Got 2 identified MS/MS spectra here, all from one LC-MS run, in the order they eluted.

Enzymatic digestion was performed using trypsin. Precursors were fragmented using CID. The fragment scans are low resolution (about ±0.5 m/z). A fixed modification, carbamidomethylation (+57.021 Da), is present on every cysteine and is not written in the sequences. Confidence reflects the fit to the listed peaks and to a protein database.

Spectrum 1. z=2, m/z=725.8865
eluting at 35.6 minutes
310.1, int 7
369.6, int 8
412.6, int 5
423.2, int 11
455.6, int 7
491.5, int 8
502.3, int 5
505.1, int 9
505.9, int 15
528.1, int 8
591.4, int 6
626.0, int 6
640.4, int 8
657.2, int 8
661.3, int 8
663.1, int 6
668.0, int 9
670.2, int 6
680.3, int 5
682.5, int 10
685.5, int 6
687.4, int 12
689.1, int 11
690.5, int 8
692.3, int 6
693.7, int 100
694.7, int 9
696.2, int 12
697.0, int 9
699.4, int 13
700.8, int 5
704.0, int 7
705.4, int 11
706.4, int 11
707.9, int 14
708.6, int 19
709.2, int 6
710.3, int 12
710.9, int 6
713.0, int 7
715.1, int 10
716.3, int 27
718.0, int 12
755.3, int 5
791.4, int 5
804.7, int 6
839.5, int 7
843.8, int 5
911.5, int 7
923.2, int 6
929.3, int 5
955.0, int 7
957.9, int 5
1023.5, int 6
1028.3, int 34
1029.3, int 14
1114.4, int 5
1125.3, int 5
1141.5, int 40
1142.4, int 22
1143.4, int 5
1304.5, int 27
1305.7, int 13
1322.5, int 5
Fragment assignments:
| m/z | ion |
|---|---|
| 310.1 | y2 |
| 423.2 | y3 |
| 696.2 | y6 |
| 528.1 | b4 |
| 755.3 | b6 |
| 929.3 | b8 |
| 1028.3 | b9 |
| 1141.5 | b10 |
| 1304.5 | b11 |
| 505.1 | y4-NH3 |
| 791.4 | y7-H2O |
| 1029.3 | b9 isotope |
| 1142.4 | b10 isotope |
| 1305.7 | b11 isotope |
First choice: RNQENISSVLYK - very high
Share of listed intensity explained: 29%
Backbone bonds with an ion: 6 of 11

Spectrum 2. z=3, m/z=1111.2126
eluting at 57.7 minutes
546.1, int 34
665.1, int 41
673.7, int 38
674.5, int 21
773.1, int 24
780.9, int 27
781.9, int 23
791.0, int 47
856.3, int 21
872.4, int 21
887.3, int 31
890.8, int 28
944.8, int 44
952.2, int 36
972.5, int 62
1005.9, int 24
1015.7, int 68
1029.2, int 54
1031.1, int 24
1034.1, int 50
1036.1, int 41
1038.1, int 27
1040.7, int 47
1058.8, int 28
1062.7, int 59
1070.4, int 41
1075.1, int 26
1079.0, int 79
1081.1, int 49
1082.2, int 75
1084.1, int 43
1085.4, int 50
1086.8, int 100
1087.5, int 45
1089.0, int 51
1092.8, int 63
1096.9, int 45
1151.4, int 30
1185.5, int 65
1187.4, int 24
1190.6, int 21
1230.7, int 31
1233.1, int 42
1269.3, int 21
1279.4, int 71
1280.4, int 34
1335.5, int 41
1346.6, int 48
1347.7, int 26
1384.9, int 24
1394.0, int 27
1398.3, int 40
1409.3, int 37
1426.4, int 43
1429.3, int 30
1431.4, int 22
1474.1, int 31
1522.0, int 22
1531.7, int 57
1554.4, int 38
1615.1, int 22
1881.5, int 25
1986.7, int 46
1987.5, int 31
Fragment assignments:
| m/z | ion |
|---|---|
| 546.1 | y4 |
| 1346.6 | y11 |
| 972.5 | y16(2+) |
| 1086.8 | y18(2+) |
| 1151.4 | y19(2+) |
| 1409.3 | y23(2+) |
| 1474.1 | y24(2+) |
| 773.1 | b7 |
| 887.3 | b15(2+) |
| 1394.0 | b24(2+) |
| 1384.9 | b24-H2O(2+) |
| 1347.7 | y11 isotope |
First choice: AGEQEEEEEEVEEKKPDPLHQLVLHFSR - high
Share of listed intensity explained: 19%
Backbone bonds with an ion: 9 of 27